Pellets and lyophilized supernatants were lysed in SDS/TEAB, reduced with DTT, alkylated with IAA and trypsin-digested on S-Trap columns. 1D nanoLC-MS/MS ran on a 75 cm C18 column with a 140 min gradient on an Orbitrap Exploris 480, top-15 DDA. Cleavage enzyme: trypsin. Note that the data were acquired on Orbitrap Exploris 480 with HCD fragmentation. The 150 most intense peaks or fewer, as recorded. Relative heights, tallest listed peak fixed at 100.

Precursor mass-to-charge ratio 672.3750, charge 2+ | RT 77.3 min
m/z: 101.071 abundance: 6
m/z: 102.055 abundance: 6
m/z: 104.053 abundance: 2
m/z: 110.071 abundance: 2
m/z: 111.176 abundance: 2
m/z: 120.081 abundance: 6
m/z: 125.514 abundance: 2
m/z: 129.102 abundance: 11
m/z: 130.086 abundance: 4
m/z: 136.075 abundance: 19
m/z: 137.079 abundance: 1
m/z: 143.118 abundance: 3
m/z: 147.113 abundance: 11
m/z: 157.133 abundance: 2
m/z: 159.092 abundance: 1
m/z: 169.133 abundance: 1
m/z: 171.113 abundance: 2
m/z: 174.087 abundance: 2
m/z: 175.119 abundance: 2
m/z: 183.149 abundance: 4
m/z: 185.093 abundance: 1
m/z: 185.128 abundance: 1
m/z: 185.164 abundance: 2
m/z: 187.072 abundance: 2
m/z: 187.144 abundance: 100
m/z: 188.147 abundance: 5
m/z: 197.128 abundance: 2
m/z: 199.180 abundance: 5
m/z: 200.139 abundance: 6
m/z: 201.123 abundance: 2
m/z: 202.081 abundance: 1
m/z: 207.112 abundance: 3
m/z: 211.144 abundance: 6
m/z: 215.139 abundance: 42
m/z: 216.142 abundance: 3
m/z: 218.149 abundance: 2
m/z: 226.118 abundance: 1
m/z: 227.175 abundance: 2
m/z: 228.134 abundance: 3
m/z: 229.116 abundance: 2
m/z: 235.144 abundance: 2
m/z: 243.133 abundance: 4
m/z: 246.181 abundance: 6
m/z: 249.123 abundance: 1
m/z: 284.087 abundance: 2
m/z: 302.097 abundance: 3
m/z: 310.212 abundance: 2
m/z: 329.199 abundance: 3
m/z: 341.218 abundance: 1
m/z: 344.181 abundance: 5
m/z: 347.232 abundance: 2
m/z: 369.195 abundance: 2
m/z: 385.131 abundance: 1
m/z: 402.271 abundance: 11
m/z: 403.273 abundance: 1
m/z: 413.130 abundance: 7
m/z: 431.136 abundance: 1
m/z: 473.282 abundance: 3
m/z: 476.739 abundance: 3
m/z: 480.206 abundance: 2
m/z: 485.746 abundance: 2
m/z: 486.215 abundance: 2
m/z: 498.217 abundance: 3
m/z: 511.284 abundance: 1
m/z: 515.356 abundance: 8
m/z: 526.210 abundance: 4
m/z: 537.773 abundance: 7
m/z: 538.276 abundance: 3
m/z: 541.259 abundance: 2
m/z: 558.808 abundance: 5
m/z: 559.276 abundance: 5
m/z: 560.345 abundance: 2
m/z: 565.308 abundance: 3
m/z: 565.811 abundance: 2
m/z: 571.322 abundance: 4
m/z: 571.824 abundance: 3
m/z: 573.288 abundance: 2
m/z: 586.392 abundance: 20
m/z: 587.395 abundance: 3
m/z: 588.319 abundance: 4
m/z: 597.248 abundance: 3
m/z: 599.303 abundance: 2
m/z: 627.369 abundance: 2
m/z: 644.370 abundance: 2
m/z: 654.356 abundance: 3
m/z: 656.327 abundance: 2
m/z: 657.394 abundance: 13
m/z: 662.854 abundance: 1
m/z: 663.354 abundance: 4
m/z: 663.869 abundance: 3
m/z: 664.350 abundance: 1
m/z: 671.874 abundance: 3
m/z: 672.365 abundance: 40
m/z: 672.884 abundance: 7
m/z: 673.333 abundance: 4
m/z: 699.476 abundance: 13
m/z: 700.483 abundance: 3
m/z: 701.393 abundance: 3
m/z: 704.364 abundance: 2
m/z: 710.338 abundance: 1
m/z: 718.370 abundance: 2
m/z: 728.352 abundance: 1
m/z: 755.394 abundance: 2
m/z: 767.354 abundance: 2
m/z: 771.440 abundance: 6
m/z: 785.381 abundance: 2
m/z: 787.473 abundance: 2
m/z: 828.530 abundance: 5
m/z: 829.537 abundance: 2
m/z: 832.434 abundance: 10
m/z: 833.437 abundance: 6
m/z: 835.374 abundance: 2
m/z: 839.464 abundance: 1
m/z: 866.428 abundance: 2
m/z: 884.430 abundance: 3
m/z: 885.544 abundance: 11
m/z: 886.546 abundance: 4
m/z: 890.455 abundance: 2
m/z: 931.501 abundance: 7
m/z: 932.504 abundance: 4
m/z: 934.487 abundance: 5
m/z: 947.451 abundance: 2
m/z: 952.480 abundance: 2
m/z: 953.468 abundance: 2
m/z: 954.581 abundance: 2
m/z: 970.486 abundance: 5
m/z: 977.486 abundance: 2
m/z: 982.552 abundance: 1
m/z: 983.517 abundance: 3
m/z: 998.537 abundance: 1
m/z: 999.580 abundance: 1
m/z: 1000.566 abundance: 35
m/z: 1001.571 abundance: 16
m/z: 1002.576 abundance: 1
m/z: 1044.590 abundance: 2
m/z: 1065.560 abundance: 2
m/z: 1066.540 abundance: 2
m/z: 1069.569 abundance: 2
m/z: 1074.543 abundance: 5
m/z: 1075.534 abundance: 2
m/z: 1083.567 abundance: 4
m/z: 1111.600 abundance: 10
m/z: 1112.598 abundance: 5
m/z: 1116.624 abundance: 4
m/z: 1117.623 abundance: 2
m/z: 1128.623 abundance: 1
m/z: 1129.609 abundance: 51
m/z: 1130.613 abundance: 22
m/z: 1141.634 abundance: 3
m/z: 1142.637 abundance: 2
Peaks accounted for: 102.06 is E immonium | 129.10 is y1-H2O | 130.09 is y1-NH3 | 143.12 is internal LG-CO | 147.11 is y1 | 157.13 is internal IA-CO | 171.11 is internal LG | 185.13 is internal IA | 187.07 is internal GE | 187.14 is a2 | 188.15 is a2 iso1 | 197.13 is b2-H2O | 215.14 is b2 | 216.14 is b2 iso1 | 243.13 is internal LE | 246.18 is y2 | 284.09 is internal EN(+0.98)G-H2O | 302.10 is internal EN(+0.98)G | 341.22 is internal ALGV | 344.18 is b3 | 402.27 is y4 | 403.27 is y4 iso1 | 498.22 is b5-H2O | 515.36 is y5 | 565.31 is y11++ | 565.81 is y11++ iso1 | 586.39 is y6 | 587.40 is y6 iso1 | 699.48 is y7 | 700.48 is y7 iso1 | 885.54 is y9 | 886.55 is y9 iso1 | 982.55 is y10-H2O | 1000.57 is y10 | 1001.57 is y10 iso1 | 1002.58 is y10 iso2 | 1111.60 is y11-H2O | 1112.60 is y11-H2O iso1 | 1129.61 is y11 | 1130.61 is y11 iso1
Suggested sequence: TLEN(+0.98)GEIALGVVK
Confidence: confident
Other candidates: none
Formula: C59H102N14O21
Calculated monoisotopic mass: 1342.7344 Da
Precursor mass error: +0.8 ppm
Matched intensity: 54%
Bond coverage: 9 of 12
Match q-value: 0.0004
Protein match: Na(+)-translocating NADH-quinone reductase subunit C (nqrC, A0A415AQY6)
Protein's organism: Bacteroides intestinalis
Precursor neutral mass: 1342.735 Da
Order not shown by the fragments: T1-L2, G5-E6, G10-V11